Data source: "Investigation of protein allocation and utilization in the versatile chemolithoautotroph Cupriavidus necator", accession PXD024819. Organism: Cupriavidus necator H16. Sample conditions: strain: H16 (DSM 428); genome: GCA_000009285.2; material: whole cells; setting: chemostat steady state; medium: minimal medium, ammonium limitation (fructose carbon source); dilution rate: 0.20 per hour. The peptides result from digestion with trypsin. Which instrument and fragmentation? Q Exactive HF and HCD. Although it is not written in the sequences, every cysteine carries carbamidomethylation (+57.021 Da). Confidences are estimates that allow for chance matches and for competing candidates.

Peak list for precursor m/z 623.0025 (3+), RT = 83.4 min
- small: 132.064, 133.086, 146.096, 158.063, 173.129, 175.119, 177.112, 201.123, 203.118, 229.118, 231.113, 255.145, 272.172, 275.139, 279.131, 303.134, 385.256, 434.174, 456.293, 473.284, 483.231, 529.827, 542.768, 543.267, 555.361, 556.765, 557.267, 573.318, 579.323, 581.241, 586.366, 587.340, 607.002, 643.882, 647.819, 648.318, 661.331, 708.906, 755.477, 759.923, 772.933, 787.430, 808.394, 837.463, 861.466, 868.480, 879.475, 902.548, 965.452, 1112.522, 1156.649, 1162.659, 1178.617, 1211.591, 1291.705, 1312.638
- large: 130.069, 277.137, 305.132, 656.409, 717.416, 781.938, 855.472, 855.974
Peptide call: [+26.0157]-MFEFLDRFVTVALPR (0.85)
Modified residues: an acetaldehyde adduct on the N-terminus
Theoretical neutral mass: 1865.9862 Da
Error: -0.3 ppm
Share of listed intensity explained: 90%
Bonds covered: 14 of 14
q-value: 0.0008
Protein's organism: Cupriavidus necator
Precursor neutral mass: 1865.986 Da
Fragment ions: [(175.119, "y1"), (272.172, "y2"), (385.256, "y3"), (456.293, "y4"), (555.361, "y5"), (656.409, "y6"), (755.477, "y7"), (902.548, "y8"), (529.827, "y9++"), (587.340, "y10++"), (643.882, "y11++"), (717.416, "y12++"), (781.938, "y13++"), (855.472, "y14++"), (158.063, "b1"), (305.132, "b2"), (434.174, "b3"), (581.241, "b4"), (965.452, "b7"), (483.231, "b7++"), (1112.522, "b8"), (556.765, "b8++"), (1211.591, "b9"), (1312.638, "b10"), (255.145, "y2-NH3"), (1156.649, "y10-NH3"), (708.906, "y12-NH3++"), (772.933, "y13-H2O++"), (647.819, "b10-H2O++"), (130.069, "a1"), (277.137, "a2"), (173.129, "int(VT-CO)"), (201.123, "int(VT)"), (229.118, "int(LD)"), (557.267, "b8++ iso1"), (648.318, "b10-H2O++ iso1"), (855.974, "y14++ iso1")]